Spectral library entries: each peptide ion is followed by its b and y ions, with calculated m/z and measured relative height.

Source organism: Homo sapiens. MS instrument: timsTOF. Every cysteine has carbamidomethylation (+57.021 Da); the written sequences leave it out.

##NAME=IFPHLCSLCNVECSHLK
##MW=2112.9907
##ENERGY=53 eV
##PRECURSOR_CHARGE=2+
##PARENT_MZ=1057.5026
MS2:
397.26		23 = y3
484.29		99 = y4
495.27		48 = b4
608.36		34 = b5
644.32		100 = y5
768.39		74 = b6
773.36		75 = y6
1146.50		36 = y9
1242.58		20 = b10
1259.59		22 = y10

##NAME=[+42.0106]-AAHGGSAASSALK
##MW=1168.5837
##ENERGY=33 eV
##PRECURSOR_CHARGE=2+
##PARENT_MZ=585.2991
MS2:
260.20		11 = y2
322.15		54 = b3
331.23		31 = y3
379.17		71 = b4
418.27		36 = y4
436.19		55 = b5
505.30		31 = y5
523.23		63 = b6
576.34		16 = y6
594.26		58 = b7
647.37		10 = y7
665.30		51 = b8
734.40		17 = y8
752.33		23 = b9
791.43		70 = y9
839.36		27 = b10
848.45		100 = y10
910.40		76 = b11
985.51		41 = y11
1023.49		26 = b12
1056.54		25 = y12

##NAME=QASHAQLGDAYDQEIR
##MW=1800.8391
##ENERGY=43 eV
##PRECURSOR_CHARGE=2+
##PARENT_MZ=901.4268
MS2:
288.20		89 = y2
424.19		56 = b4
495.23		45 = b5
545.30		63 = y4
623.29		77 = b6
660.33		29 = y5
736.37		76 = b7
823.39		28 = y6
894.43		24 = y7
908.42		100 = b9
979.46		38 = b10
1066.48		59 = y9
1179.56		53 = y10
1378.66		57 = y12
1385.61		29 = b13
1515.72		52 = y13

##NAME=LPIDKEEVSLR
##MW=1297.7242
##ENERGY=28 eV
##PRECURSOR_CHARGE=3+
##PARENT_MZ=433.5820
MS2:
288.20		51 = y2
375.24		49 = y3
430.75		82 = y7++
474.30		100 = y4
488.26		46 = y8++
544.80		88 = y9++
593.33		46 = y10++
603.35		34 = y5
732.39		56 = y6
860.48		41 = y7
975.51		54 = y8
1088.59		31 = y9

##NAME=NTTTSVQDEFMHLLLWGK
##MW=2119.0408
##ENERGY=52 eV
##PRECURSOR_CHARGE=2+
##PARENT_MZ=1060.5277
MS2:
390.21		76 = y3
604.29		100 = b6
616.38		39 = y5
866.52		12 = y7
1516.76		95 = y12

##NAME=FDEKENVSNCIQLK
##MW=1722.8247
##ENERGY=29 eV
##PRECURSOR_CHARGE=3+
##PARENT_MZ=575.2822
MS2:
260.20		50 = y2
263.10		34 = b2
388.21		31 = y6++
388.26		84 = y3
475.22		100 = b8++
501.34		54 = y4
661.37		63 = y5
666.85		41 = y11++
731.37		62 = y12++
763.33		37 = b6
775.41		70 = y6
788.89		39 = y13++
862.39		60 = b7
862.45		13 = y7
949.43		16 = b8
1336.58		14 = b11